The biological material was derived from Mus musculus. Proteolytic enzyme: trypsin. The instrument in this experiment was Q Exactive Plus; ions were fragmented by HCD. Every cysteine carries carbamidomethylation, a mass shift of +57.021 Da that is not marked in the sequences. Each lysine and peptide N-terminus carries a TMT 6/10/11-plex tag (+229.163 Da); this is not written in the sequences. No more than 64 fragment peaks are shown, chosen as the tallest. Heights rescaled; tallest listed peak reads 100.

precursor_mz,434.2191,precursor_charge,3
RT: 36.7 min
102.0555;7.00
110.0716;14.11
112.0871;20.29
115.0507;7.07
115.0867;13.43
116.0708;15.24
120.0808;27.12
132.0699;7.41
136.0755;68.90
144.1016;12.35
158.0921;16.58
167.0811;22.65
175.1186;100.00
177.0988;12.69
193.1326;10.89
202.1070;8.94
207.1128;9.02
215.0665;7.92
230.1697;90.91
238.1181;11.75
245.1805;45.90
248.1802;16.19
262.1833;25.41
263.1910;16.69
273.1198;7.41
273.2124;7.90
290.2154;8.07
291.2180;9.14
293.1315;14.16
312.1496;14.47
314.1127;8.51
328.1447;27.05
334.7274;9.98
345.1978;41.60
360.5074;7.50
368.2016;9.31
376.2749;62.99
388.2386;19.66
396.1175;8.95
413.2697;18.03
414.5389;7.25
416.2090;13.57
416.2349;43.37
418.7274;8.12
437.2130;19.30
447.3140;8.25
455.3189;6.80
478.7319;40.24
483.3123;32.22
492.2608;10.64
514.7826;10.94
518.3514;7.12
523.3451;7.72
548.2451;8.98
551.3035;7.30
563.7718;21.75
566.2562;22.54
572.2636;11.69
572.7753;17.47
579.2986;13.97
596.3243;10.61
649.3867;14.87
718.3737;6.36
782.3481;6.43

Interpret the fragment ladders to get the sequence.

With m/z 434.2191 and charge 3+, the precursor has a neutral mass of 1299.635 Da.

Stepping through the y ions from the C-terminus, beginning from water plus a proton (19.018):
y1 175.1186: +156.1008 = R
y3 437.2130: +262.0944 = a gap, perhaps D + F, or M + M
y4 566.2562: +129.0432 = E
Last y -> MH+ (whole peptide): 734.39 = a gap that this step does not resolve

b ladder, read from the N-terminal end, beginning with a proton (1.007):
b1 345.1978: +344.1905 = D with the terminal +229.16
b2 416.2349: +71.0371 = A
b3 579.2986: +163.0637 = Y

Joining the ladders at b 579.2986 and y 566.2562: 156.10 = R

Reading, N- to C-terminus: DAYRE[262.0944 Da]R (unresolved stretches are given as masses).

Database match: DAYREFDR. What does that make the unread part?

- FD: calculated 262.095, observed 262.0944
Its calculated mass is 1299.641 Da, and the precursor gives 1299.635.

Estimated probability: 99%
Peak annotations: imm E at 102.0555, imm R-17 at 112.0871, imm F at 120.0808, imm Y at 136.0755, y1-17 at 158.0921, y1 at 175.1186, cleaved tag at 230.1697, y2-17 at 273.1198, b1 at 345.1978, b4^2 at 368.2016, a2 at 388.2386, b2 at 416.2349, y3 at 437.2130, y7^2 at 478.7319, y4-18 at 548.2451, a3 at 551.3035, b7^2 at 563.7718, y4 at 566.2562, b3 at 579.2986, b4-17 at 718.3737